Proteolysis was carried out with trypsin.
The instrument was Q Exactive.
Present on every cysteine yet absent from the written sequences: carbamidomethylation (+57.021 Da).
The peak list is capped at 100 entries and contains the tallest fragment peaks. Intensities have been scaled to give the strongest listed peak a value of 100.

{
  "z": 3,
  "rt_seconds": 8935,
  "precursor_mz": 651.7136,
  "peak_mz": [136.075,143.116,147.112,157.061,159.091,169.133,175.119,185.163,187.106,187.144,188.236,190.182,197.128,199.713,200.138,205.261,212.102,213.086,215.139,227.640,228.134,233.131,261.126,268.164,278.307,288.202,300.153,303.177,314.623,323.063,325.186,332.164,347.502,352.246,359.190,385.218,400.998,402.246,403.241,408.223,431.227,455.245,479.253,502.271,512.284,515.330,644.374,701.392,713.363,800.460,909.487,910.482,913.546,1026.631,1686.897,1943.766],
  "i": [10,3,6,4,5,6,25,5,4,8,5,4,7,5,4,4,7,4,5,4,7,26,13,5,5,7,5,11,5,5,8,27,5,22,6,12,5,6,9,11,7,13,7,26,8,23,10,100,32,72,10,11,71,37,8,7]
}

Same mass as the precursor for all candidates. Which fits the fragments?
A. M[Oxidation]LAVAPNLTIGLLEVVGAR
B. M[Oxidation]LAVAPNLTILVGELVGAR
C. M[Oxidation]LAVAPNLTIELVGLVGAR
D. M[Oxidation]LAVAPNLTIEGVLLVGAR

Answer: B
Looking at matched b and y ions, we get 10 for A, 14 for B, 11 for C and 11 for D.

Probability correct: 99%
Marked peaks: y1 = 175.12; y3 = 303.18; y4 = 402.25; y5 = 515.33; y6 = 644.37; y7 = 701.39; y8 = 800.46; y9 = 913.55; y10 = 1026.63; b2 = 261.13; b3 = 332.16; b4 = 431.23; b5 = 502.27; b7 = 713.36; y4-NH3 = 385.22; b2-CH4SO = 197.13; b3-CH4SO = 268.16; b9-H2O = 909.49; a2 = 233.13; LT-CO internal = 187.14; NL-CO internal = 200.14; PN internal = 212.10; LT internal = 215.14; NL internal = 228.13; GEL internal = 300.15; PNL internal = 325.19; b9-H2O isotope = 910.48